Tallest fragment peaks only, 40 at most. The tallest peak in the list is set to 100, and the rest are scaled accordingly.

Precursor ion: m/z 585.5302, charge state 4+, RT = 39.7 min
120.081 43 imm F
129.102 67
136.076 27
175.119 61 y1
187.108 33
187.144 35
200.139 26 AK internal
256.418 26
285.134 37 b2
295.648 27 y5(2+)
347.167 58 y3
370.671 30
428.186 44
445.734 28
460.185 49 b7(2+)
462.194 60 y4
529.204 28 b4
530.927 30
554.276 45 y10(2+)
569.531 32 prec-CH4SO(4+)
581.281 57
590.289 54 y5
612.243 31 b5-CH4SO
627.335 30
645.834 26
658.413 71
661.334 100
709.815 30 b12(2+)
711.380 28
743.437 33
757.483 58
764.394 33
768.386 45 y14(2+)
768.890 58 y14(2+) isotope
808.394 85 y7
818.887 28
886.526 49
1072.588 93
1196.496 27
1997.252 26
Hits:
1. HFDEM[Oxidation]KDVTIADLFAKDGDR (99%)
Modified residues: oxidation on M5; Elemental formula: C101H155N27O35S; Monoisotopic mass: 2338.0900 Da; Protein: Glucose-6-phosphate isomerase (pgi, P0A6T2); Neutral mass: 2338.092 Da; Order not shown by the fragments: H1-F2, D3-E4, M5-K6, V8-I10, A11-D12, F14-A15, G18-D19

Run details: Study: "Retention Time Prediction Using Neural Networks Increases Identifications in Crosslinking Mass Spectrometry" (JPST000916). Sample source (organism): Escherichia coli. The protein sample was treated with trypsin for digestion. Data were collected on Q Exactive.